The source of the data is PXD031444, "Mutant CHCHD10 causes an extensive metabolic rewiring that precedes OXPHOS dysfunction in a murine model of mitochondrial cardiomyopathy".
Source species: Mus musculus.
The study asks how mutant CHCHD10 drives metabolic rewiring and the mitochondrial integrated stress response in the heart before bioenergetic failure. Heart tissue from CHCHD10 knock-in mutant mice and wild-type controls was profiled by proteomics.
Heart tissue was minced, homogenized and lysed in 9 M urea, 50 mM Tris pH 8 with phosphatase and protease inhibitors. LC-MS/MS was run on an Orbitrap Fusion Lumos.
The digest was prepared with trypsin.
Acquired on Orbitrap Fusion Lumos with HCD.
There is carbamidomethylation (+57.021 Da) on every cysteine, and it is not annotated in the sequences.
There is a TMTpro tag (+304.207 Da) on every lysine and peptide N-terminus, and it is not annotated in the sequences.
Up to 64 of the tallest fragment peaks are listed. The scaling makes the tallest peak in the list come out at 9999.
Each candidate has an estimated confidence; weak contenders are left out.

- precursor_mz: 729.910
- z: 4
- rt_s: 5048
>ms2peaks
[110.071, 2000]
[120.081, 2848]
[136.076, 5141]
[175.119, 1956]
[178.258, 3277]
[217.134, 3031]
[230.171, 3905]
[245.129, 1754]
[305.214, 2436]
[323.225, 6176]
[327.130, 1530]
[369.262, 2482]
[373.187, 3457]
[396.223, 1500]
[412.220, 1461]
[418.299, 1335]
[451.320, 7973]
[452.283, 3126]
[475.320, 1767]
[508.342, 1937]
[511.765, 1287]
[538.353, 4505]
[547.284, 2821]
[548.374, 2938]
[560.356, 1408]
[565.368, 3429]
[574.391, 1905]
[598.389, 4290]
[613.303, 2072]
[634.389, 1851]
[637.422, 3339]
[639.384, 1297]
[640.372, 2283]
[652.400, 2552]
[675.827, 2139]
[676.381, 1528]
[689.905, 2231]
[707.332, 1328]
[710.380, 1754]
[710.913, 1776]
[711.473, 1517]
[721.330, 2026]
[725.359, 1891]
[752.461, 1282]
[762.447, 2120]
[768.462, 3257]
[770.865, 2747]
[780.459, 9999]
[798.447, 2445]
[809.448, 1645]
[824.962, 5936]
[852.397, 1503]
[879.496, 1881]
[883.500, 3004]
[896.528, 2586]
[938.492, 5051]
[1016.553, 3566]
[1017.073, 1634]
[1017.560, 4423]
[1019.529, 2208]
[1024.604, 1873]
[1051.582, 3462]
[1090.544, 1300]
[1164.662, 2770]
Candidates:
- KPVADCVISIPSFFTDAERR [90%]
Elemental formula: C118[13C]14H212N30[15N]4O37S
Calculated monoisotopic mass: 2915.5824 Da
Matched intensity: 11%
Bonds covered: 6 of 19
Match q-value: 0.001
Protein's organism: Mus musculus
Observed mass: 2915.611 Da
Residues whose order the peaks leave open: P2-D5, I8-I10, P11-R19
Labelled peaks: imm. F 120.081 | b1^2 369.262 | whole tag 305.214 | b6^2 640.372 | b7^2 689.905 | y10^2 613.303 | y1 175.119 | b5^2 560.356 | y19^2 1090.544